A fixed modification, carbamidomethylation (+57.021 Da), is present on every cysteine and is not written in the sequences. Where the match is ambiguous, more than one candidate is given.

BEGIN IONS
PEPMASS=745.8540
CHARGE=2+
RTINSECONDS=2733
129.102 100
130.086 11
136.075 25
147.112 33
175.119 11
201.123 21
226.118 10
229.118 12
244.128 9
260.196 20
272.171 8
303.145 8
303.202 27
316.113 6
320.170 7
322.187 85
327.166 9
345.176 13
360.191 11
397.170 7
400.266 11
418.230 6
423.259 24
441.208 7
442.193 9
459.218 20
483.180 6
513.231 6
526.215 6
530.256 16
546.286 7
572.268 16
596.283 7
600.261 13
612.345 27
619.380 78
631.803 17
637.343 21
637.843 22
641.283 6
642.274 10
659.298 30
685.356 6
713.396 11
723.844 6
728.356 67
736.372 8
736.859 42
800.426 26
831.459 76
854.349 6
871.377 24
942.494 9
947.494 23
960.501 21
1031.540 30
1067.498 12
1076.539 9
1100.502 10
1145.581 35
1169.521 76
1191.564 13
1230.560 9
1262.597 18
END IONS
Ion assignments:
m/z 175.119: y1
m/z 201.123: a2
m/z 229.118: b2
m/z 272.171: y2
m/z 316.113: ADE internal
m/z 397.170: b4-H2O
m/z 400.266: y3
m/z 526.215: b5-H2O
m/z 530.256: y9-NH3++
m/z 596.283: y10++
m/z 612.345: y5
m/z 631.803: y11++
m/z 713.396: y6
m/z 736.859: prec-H2O++
m/z 800.426: y7
m/z 947.494: y8
m/z 1076.539: y9
m/z 1191.564: y10
m/z 1262.597: y11
Matches:
1. EVADEFSTPDKPR (0.90)
Mods: none | Elemental formula: C64H99N17O24 | Share of listed intensity explained: 22% | Backbone bonds with an ion: 10 of 12 | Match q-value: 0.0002 | Measured neutral mass: 1489.693 Da | Residues whose order the peaks leave open: E1-V2, P9-D10
Looks chimeric with: TDKNAEPDPVYIK/2 at m/z 745.38, with y1 147.112, y2 260.196, b3 345.176, y3 423.259, b4 459.218, y5 619.380, b6 659.298, y7 831.459, b8 871.377, y8 960.501, y9 1031.540, b10 1067.498, y10 1145.581, b11 1230.560

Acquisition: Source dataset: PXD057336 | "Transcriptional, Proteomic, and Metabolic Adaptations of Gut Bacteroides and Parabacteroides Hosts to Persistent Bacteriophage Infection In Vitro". Proteolytic enzyme: trypsin. Peptides were fragmented with HCD and the spectra were recorded on Orbitrap Exploris 480.